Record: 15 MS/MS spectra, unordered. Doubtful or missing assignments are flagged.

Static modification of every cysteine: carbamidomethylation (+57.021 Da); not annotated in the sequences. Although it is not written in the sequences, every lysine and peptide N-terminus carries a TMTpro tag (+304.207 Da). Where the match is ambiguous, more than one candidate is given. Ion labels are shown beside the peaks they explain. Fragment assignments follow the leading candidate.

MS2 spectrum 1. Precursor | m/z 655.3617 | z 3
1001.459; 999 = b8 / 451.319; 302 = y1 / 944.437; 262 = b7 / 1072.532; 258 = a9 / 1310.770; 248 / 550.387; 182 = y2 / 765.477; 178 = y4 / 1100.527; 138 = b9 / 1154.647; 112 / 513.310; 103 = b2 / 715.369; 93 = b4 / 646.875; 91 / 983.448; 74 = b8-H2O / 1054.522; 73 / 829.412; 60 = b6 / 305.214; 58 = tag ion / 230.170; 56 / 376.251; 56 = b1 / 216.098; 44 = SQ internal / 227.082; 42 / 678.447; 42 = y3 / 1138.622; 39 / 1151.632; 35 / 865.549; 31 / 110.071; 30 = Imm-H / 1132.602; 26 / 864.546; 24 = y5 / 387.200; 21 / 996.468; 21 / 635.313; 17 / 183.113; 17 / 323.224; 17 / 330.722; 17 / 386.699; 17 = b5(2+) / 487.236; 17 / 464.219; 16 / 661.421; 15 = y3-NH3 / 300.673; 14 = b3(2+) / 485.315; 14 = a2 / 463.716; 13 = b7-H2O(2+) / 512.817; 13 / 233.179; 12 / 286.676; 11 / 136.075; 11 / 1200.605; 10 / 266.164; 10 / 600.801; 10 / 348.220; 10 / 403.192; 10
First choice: AHSDGGDGVVSQVK
Estimated probability: 99%
Other possibilities: none in contention
Calculated monoisotopic mass: 1963.0620 Da
Error: +0.6 ppm
Intensity explained: 75%
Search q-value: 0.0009
Stretches of unproven order: none

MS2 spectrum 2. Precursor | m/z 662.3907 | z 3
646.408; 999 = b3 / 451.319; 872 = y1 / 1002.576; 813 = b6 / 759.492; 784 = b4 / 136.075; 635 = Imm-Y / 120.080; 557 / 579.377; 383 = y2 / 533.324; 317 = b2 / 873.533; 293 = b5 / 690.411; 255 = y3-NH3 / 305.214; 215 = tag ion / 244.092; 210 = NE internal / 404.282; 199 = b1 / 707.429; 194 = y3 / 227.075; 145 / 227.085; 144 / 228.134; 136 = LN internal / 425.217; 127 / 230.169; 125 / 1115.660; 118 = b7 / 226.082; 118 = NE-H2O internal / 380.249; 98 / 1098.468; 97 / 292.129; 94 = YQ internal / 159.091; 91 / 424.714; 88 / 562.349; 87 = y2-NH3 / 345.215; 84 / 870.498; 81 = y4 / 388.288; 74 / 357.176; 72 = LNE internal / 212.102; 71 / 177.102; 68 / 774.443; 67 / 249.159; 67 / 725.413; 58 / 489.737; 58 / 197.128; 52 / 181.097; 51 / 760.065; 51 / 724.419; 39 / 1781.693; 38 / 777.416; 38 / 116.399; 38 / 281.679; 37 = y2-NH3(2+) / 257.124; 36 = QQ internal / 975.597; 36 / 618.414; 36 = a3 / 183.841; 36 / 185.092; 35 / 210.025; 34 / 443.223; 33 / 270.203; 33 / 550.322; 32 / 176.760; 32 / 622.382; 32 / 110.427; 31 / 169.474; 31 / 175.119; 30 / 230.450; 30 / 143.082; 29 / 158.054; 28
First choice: VEILNELYQQK
Estimated probability: 99%
Other possibilities: none in contention
Calculated monoisotopic mass: 1984.1490 Da
Error: +0.6 ppm
Intensity explained: 71%
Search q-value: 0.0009
Stretches of unproven order: none

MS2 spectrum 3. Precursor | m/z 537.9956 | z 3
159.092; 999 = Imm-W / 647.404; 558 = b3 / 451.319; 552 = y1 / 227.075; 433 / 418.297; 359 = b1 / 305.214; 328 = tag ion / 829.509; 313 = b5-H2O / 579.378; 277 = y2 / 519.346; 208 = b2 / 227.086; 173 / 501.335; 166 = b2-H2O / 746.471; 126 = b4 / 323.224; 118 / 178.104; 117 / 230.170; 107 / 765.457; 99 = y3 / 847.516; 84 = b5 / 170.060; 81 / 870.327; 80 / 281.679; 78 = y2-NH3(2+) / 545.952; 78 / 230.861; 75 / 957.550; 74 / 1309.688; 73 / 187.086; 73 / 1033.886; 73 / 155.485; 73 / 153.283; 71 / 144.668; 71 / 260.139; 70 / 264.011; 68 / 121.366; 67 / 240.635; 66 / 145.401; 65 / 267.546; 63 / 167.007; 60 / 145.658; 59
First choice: ITQVTWQK
Estimated probability: 99%
Other possibilities: none in contention
Calculated monoisotopic mass: 1610.9641 Da
Error: +0.5 ppm
Intensity explained: 64%
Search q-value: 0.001
Stretches of unproven order: none

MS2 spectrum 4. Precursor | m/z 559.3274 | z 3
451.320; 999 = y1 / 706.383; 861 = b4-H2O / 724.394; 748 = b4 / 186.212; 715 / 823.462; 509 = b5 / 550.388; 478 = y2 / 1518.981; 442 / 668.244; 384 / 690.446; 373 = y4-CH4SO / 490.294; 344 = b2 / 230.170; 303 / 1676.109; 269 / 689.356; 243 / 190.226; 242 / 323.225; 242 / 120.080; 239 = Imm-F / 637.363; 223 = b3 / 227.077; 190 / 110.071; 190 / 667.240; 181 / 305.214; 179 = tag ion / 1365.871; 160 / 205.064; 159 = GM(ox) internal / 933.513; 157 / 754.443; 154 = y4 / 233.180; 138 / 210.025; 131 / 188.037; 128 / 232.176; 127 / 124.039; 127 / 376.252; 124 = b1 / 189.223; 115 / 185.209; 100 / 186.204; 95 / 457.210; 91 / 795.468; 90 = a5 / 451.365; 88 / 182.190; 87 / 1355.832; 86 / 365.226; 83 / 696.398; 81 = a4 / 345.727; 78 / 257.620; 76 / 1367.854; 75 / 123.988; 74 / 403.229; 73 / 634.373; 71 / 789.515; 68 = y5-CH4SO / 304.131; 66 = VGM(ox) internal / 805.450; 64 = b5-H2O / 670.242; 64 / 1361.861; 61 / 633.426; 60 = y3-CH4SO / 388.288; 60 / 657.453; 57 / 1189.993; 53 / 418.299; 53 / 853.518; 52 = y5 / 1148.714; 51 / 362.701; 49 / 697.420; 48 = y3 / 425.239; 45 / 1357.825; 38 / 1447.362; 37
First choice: ANFSVVGM(ox)VK
Estimated probability: 99%
Other possibilities: none in contention
Calculated monoisotopic mass: 1674.9624 Da
Error: -1.2 ppm
Intensity explained: 49%
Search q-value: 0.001
Stretches of unproven order: none

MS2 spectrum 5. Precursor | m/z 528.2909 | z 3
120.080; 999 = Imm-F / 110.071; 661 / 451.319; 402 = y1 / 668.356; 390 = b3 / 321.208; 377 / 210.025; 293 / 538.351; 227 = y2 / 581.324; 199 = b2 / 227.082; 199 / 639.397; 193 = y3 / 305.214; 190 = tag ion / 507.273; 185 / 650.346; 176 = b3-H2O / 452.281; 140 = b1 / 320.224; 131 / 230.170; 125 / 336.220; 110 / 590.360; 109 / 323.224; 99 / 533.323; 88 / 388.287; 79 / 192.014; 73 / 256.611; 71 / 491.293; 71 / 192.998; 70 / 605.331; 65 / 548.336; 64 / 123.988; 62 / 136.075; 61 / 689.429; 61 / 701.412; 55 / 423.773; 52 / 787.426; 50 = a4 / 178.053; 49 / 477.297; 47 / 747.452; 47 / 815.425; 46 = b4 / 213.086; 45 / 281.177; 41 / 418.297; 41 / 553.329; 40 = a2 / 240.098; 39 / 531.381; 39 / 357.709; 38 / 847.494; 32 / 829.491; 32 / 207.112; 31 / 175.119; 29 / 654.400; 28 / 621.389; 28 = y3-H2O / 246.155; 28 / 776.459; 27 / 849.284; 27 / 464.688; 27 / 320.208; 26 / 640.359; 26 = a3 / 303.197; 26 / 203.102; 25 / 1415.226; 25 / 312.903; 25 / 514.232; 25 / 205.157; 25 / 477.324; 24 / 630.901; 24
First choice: FESFETSK
Estimated probability: 99%
Other possibilities: none in contention
Calculated monoisotopic mass: 1581.8536 Da
Error: -1.7 ppm
Intensity explained: 44%
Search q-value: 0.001
Stretches of unproven order: none

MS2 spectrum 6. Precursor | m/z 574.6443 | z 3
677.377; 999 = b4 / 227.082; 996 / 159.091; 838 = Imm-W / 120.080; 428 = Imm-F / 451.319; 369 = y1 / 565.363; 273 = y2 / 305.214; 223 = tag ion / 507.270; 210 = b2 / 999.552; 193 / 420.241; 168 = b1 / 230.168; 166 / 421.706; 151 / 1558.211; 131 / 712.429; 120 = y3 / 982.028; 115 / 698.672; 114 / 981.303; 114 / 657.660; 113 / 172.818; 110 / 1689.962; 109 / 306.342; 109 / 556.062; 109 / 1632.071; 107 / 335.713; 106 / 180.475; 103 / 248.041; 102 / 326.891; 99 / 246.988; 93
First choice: DSLGWM(ox)FNK
Estimated probability: 99%
Other possibilities: none in contention
Calculated monoisotopic mass: 1720.9104 Da
Error: +0.4 ppm
Intensity explained: 54%
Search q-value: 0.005
Stretches of unproven order: L3-G4, W5-M6

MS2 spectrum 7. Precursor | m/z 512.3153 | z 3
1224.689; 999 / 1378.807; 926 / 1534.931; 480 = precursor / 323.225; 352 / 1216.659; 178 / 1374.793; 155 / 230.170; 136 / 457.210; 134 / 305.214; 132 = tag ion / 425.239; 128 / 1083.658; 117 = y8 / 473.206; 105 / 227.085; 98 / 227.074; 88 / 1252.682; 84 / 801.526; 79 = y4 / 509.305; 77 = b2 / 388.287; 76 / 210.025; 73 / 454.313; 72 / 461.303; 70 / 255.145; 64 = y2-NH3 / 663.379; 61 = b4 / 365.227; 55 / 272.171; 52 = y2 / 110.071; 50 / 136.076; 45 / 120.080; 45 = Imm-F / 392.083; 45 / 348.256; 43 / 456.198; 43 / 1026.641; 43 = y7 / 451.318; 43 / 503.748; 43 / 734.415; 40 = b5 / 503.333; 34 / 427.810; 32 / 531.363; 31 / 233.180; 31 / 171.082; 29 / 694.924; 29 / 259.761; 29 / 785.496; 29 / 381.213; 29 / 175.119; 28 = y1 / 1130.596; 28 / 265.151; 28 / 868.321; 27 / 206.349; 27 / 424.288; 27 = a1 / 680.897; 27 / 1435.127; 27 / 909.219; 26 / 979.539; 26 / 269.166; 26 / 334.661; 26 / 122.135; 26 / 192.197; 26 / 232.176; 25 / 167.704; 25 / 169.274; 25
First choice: FGPGAPKPR
Estimated probability: 90%
Other possibilities: none in contention
Calculated monoisotopic mass: 1533.9277 Da
Error: -2.3 ppm
Intensity explained: 21%
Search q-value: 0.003
Stretches of unproven order: P3-G4, P6-K7

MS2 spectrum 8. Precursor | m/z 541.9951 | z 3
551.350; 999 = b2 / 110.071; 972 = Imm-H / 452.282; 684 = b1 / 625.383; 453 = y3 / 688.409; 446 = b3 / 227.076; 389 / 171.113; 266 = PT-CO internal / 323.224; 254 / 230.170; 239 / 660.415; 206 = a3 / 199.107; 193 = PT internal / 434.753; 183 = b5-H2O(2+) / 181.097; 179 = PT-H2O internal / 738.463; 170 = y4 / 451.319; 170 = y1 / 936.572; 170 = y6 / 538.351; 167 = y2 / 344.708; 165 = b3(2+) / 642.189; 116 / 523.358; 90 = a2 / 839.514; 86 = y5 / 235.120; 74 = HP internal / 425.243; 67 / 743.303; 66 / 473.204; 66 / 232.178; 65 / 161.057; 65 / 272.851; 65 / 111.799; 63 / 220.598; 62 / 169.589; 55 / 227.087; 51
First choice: FVHPTLSSK
Estimated probability: 99%
Other possibilities: none in contention
Calculated monoisotopic mass: 1622.9641 Da
Error: -0.4 ppm
Intensity explained: 78%
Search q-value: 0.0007
Stretches of unproven order: none

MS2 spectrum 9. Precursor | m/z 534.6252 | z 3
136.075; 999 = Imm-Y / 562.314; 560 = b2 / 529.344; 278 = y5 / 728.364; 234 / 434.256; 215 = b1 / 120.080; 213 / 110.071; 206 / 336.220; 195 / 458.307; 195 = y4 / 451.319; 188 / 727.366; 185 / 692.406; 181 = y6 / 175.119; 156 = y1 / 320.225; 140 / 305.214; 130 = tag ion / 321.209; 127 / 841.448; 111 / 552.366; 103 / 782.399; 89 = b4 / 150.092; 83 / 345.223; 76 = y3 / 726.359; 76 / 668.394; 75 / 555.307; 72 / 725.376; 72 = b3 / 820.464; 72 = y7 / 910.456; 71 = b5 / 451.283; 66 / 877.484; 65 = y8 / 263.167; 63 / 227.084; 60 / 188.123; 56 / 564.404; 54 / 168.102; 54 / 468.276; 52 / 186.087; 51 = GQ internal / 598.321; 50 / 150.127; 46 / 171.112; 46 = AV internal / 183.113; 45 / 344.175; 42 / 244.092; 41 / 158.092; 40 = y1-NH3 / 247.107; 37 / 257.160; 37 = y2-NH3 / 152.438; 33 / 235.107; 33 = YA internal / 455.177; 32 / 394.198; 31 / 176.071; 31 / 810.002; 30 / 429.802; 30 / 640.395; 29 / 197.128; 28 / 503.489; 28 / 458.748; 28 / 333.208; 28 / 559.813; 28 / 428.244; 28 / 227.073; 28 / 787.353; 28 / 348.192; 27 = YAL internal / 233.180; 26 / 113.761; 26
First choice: EQYGQYALAVR
Estimated probability: 99%
Other possibilities: none in contention
Calculated monoisotopic mass: 1600.8534 Da
Error: +0.2 ppm
Intensity explained: 52%
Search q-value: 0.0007
Stretches of unproven order: A9-V10

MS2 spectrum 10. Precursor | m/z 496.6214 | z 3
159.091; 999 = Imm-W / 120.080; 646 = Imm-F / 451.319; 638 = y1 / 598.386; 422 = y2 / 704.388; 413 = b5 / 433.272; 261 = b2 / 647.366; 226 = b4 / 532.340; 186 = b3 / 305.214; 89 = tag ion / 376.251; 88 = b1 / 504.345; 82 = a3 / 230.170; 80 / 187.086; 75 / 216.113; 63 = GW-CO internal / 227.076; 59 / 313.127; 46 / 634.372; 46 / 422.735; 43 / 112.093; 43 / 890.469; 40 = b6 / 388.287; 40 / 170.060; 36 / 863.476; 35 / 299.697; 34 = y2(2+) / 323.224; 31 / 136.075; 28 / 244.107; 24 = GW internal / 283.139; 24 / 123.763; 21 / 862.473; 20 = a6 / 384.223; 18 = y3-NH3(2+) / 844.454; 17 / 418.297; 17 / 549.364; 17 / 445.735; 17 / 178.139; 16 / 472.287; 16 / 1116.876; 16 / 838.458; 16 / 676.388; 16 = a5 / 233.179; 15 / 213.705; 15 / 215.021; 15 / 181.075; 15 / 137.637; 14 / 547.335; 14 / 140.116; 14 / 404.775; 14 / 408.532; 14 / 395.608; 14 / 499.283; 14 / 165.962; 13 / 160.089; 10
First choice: AGVDGWFK
Estimated probability: 99%
Other possibilities: none in contention
Calculated monoisotopic mass: 1486.8429 Da
Error: -0.4 ppm
Intensity explained: 82%
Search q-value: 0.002
Stretches of unproven order: none

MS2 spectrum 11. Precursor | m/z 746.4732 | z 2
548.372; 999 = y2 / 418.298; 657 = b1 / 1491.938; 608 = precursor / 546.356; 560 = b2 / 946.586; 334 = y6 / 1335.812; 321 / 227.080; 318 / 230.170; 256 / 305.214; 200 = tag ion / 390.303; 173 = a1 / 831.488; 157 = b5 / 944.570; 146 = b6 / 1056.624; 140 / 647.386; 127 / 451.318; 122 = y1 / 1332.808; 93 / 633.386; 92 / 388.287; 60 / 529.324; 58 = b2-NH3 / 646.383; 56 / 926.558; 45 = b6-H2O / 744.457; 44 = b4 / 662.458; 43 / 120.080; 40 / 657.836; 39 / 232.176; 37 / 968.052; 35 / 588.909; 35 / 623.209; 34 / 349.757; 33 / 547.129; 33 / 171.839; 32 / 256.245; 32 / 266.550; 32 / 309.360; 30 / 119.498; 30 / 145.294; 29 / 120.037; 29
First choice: IQPTSLPK
Estimated probability: 99%
Other possibilities: none in contention
Calculated monoisotopic mass: 1490.9318 Da
Error: +0.1 ppm
Intensity explained: 67%
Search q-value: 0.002
Stretches of unproven order: P3-T4

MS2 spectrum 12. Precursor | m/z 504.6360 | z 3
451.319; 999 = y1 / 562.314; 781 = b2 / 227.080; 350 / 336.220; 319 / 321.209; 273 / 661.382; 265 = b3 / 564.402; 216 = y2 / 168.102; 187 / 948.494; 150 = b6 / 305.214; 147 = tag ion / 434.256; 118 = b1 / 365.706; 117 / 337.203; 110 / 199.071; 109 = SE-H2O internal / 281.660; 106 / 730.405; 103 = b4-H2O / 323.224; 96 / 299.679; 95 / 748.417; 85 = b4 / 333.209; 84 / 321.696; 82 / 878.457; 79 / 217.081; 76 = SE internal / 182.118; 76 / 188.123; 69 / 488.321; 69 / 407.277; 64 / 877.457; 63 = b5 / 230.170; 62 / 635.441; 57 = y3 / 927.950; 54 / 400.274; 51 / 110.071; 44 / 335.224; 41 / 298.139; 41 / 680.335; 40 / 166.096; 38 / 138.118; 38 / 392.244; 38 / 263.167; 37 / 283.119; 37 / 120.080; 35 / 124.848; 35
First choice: EQVSEAIK
Estimated probability: 98%
Other possibilities: none in contention
Calculated monoisotopic mass: 1510.8852 Da
Error: +0.6 ppm
Intensity explained: 53%
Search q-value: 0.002
Stretches of unproven order: none

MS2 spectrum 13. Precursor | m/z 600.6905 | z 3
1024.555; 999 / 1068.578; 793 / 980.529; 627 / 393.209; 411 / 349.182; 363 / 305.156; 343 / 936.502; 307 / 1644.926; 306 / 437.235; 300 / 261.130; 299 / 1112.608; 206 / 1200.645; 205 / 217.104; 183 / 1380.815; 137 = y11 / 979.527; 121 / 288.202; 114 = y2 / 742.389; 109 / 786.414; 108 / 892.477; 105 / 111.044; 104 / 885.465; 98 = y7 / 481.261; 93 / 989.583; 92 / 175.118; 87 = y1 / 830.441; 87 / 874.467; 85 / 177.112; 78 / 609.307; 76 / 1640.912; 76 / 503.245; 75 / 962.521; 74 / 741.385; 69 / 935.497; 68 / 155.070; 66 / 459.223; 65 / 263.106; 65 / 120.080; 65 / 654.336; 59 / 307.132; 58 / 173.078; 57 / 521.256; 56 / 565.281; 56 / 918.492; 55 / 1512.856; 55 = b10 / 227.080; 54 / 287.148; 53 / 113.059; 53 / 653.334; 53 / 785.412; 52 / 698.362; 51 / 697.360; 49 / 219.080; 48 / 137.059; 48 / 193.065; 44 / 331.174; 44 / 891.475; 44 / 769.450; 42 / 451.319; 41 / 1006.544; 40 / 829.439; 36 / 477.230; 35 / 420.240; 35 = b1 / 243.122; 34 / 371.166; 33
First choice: DILLRPELEELR
Estimated probability: 45%
Other possibilities: something else, 55%

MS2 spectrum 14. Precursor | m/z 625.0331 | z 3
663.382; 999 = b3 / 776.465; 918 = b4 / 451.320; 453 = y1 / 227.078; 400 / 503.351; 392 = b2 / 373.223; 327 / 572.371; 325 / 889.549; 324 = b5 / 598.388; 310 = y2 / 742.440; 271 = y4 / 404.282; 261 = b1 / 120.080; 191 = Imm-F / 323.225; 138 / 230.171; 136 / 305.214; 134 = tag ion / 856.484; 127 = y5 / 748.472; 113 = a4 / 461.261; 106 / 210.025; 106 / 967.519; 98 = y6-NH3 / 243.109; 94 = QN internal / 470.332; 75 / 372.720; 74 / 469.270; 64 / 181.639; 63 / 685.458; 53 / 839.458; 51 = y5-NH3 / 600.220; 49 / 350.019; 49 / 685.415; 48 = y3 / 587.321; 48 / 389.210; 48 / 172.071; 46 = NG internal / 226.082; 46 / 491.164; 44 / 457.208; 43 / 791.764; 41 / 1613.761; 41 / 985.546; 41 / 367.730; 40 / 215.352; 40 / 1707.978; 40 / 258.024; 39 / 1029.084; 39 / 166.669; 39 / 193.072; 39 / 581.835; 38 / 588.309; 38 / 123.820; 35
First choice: VVCLIQNGSFK
Estimated probability: 99%
Other possibilities: none in contention
Calculated monoisotopic mass: 1872.0788 Da
Error: -0.7 ppm
Intensity explained: 64%
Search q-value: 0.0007
Stretches of unproven order: none

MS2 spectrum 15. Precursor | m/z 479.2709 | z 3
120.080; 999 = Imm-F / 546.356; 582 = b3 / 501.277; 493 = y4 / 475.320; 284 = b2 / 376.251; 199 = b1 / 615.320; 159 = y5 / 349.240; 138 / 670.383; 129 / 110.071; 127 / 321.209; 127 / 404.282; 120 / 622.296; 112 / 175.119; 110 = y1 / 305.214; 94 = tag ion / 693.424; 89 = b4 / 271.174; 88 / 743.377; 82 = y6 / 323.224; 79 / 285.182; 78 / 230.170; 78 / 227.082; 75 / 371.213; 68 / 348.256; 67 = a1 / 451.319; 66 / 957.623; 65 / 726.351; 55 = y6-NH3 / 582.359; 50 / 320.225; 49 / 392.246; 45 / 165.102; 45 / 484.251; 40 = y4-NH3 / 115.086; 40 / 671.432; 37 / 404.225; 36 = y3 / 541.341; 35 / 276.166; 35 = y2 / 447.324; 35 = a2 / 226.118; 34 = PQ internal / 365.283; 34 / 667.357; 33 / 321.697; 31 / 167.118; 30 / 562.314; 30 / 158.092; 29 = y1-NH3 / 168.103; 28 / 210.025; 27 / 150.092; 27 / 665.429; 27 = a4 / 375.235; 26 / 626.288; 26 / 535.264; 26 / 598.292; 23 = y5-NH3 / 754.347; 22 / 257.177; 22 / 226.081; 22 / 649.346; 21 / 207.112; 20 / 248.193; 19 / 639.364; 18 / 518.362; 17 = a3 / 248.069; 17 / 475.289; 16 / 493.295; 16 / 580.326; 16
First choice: AVAFQNPQTR
Estimated probability: 99%
Other possibilities: none in contention
Calculated monoisotopic mass: 1434.7904 Da
Error: +0.3 ppm
Intensity explained: 62%
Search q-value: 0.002
Stretches of unproven order: none

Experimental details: The origin of the sample is Rattus norvegicus. Antibody-directed photo-proximity biotinylation in live neurons, streptavidin enrichment, digestion, TMT labelling and fractionation; nanoLC C18 120 min gradient on Orbitrap Exploris 480 with FAIMS (-50/-57/-64 V), positive DDA, HCD. The proteins underwent trypsin digestion. The instrument in this experiment was Orbitrap Exploris 480. Multiply charged fragments may be listed at their singly charged m/z, since the data were charge-deconvoluted.